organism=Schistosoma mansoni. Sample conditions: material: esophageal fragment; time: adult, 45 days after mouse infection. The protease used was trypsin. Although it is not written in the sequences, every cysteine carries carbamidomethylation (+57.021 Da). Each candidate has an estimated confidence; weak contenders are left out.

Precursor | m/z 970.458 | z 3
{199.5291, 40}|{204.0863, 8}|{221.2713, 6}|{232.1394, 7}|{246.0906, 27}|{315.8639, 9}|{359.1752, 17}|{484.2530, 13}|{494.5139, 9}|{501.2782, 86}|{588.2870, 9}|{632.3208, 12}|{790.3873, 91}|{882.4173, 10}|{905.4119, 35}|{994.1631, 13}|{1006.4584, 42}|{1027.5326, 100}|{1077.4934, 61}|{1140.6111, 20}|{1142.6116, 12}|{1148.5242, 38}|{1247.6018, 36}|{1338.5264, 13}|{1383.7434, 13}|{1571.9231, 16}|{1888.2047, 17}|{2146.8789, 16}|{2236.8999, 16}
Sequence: NMITGANQM[Oxidation]ECAILVVAATDGTMPQTR
Probability correct: 0.90
Backbone bonds with an ion: 11 of 26
From protein: Elongation factor Tu (G4V780)
Species: Schistosoma mansoni
Residues the ladder does not order: N1-M2, T4-A6, N7-V15, G21-T22, P24-R27
Annotation: 501.28 (y4); 632.32 (y5); 790.39 (y7); 905.41 (y8); 1006.46 (y9); 1077.49 (y10); 1148.52 (y11); 1247.60 (y12); 246.09 (b2); 359.18 (b3); 588.29 (b6); 484.25 (y4-NH3)